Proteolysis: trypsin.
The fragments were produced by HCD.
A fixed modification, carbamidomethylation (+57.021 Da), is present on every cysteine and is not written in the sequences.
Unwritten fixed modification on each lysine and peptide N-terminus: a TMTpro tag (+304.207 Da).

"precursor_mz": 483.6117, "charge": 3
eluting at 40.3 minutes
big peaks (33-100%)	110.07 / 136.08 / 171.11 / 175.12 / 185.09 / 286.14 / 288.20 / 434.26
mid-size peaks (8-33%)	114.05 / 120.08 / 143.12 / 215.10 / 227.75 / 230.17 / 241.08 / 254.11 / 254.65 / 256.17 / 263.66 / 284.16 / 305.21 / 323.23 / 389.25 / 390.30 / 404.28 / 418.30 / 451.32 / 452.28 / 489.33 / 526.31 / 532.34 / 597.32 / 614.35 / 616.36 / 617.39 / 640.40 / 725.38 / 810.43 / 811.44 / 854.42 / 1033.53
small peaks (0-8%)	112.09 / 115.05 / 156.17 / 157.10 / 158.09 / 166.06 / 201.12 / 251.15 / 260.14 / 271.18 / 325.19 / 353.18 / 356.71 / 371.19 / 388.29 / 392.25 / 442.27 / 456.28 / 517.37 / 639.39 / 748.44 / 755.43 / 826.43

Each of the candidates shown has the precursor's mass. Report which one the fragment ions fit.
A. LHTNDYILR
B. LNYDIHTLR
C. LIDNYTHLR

B
Matching the b and y ions to the spectrum gives 3 for A, 9 for B and 5 for C.

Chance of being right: 99%
Explained peaks: imm(H) 110.07, imm(R-NH3) 112.09, imm(Y) 136.08, y1-NH3 158.09, y1 175.12, y4-H2O^2+ 254.65, y4^2+ 263.66, y2-NH3 271.18, y2 288.20, intact tag 305.21, y3 389.25, a1 390.30, b1 418.30, y4 526.31, b2 532.34, y5 639.39, b4 810.43